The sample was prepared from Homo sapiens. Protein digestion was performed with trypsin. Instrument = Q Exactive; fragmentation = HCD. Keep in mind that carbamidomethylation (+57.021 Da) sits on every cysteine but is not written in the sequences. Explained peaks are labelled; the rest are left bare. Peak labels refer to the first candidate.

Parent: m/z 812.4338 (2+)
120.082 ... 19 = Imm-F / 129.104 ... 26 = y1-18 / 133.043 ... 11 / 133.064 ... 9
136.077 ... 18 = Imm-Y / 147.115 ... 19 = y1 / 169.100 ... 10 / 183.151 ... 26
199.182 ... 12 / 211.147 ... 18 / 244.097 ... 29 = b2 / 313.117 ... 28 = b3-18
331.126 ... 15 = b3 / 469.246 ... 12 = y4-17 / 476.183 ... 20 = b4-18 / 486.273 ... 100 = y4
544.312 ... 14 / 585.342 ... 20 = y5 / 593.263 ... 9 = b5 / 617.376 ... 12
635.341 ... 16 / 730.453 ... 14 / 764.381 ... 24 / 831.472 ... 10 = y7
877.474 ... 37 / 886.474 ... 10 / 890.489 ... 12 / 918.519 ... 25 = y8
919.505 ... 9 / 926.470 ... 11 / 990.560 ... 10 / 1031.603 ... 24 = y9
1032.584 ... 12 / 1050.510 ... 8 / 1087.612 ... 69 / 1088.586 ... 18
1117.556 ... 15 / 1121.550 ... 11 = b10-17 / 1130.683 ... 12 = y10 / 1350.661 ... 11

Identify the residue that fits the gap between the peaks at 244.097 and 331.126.
For a gap of 87.029, the match is serine (S), with residue mass 87.032.

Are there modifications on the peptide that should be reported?
No.

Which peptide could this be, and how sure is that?
DQSYVISFVVPNQK
Chance of being right: 0.99
Could also be: none in contention

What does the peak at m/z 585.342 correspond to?
That peak, m/z 585.342, is y5: the last 5 residues (VPNQK), charge 1+.

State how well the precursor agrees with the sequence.
Theoretical m/z 812.4225; mass error +13.9 ppm.

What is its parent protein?
Long-chain-fatty-acid--CoA ligase 4 (ACSL4, O60488), residues 608 to 621.